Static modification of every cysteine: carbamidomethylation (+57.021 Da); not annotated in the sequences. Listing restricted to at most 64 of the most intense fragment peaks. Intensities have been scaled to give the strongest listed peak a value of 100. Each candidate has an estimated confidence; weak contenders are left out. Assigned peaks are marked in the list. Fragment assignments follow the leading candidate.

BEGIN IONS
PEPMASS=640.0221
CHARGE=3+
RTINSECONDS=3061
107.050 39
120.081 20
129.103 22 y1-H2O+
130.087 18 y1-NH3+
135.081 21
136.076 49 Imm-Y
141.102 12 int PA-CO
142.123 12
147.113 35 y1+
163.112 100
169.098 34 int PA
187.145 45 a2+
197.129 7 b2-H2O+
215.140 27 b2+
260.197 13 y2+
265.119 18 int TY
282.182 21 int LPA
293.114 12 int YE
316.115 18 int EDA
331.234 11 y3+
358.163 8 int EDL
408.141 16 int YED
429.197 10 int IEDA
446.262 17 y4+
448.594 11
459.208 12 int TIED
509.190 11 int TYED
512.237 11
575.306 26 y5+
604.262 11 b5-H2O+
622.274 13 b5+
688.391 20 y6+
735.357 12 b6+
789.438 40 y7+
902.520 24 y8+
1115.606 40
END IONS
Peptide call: ITYEDLPAIITIEDAIK - confident
PTMs: none | Intensity explained: 69% | Cleavages seen: 11 of 16 | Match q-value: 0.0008 | Measured neutral mass: 1917.044 Da | Residues the ladder does not order: I1-T2, Y3-D5, P7-I9

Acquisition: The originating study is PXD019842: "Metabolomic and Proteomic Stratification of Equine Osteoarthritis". Taxon: Equus caballus. Recorded for this sample: material: synovial fluid; extract: native (no depletion). Enzymatic digestion was performed using trypsin. Source instrument: Q Exactive.